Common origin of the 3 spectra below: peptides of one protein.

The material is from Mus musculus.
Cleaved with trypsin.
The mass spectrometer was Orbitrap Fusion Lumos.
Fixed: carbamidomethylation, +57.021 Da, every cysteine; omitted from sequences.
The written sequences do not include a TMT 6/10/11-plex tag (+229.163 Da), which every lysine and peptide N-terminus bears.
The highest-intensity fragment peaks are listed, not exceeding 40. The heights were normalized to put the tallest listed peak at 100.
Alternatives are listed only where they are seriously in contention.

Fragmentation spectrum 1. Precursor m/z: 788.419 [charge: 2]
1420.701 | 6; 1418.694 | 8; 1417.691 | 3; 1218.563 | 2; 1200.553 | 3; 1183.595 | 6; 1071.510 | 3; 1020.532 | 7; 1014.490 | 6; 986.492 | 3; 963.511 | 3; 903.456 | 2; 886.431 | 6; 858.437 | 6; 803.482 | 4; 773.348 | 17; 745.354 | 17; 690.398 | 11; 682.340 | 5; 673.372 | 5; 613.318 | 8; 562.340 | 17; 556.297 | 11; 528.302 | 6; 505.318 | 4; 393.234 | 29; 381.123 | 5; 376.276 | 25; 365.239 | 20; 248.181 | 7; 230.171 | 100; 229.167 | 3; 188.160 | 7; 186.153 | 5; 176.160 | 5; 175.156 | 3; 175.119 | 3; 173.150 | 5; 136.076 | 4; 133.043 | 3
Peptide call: YYGCIQGEK
Reliability: 99%
Alternatives: none
Explained peaks: 376.276 is y1 | 505.318 is y2 | 562.340 is y3 | 690.398 is y4 | 803.482 is y5 | 963.511 is y6 | 1020.532 is y7 | 1183.595 is y8 | 393.234 is b1 | 556.297 is b2 | 613.318 is b3 | 773.348 is b4 | 886.431 is b5 | 1014.490 is b6 | 1071.510 is b7 | 1200.553 is b8 | 673.372 is y4-17 | 365.239 is a1 | 528.302 is a2 | 745.354 is a4 | 858.437 is a5 | 986.492 is a6 | 381.123 is internal YGC | 133.043 is C(cam) immonium | 136.076 is Y immonium | 230.171 is cleaved tag

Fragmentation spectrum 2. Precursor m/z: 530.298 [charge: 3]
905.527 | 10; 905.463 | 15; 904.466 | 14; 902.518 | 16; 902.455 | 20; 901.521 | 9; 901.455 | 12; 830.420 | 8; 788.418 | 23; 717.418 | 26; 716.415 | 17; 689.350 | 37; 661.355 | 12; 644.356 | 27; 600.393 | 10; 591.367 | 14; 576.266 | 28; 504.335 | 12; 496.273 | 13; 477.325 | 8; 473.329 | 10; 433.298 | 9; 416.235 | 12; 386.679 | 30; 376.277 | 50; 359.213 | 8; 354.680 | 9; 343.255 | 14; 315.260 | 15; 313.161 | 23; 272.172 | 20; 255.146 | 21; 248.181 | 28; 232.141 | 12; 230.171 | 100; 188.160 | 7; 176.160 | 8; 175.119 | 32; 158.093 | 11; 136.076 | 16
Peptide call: EHEM[+15.9949]LLNTK
Reliability: 99%
Alternatives: none
Explained peaks: 376.277 is y1 | 477.325 is y2 | 591.367 is y3 | 359.213 is b1 | 496.273 is b2 | 313.161 is b3(2+) | 386.679 is b4(2+) | 230.171 is cleaved tag

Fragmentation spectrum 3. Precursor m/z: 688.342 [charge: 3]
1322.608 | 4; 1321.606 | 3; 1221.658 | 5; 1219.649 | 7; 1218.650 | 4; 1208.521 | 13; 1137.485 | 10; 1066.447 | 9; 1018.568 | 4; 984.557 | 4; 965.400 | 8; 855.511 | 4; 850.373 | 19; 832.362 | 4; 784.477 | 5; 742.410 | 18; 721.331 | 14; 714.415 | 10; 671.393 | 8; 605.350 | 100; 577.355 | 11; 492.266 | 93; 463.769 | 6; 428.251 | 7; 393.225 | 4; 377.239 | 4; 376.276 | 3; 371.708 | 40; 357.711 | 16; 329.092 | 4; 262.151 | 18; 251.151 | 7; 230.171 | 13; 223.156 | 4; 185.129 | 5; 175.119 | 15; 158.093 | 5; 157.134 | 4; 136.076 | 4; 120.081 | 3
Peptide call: FDLHLAATDEGCLESR
Reliability: 99%
Alternatives: none
Explained peaks: 175.119 is y1 | 262.151 is y2 | 721.331 is y6 | 850.373 is y7 | 965.400 is y8 | 1066.447 is y9 | 1137.485 is y10 | 1208.521 is y11 | 1321.606 is y12 | 377.239 is b1 | 492.266 is b2 | 605.350 is b3 | 742.410 is b4 | 371.708 is b4(2+) | 428.251 is b5(2+) | 463.769 is b6(2+) | 158.093 is y1-17 | 832.362 is y7-18 | 577.355 is a3 | 714.415 is a4 | 157.134 is internal LA-28 | 185.129 is internal LA | 223.156 is internal LH-28 | 251.151 is internal LH | 120.081 is F immonium | 230.171 is cleaved tag | 1322.608 is y12 13C
Probably mixed in: EQLAIAEFAR (2+), giving 393.225 is y3 | 671.393 is b4 | 784.477 is b5 | 855.511 is b6 | 984.557 is b7 | 1018.568 is y9

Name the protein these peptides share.
Keratin-like protein KRT222 (Krt222, Q8CCX5).

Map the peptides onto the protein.
EHEMLLNTK (121-129), YYGCIQGEK (150-158), FDLHLAATDEGCLESR (250-265).

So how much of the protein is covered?
Sequence coverage is 12% (34 of 294 residues).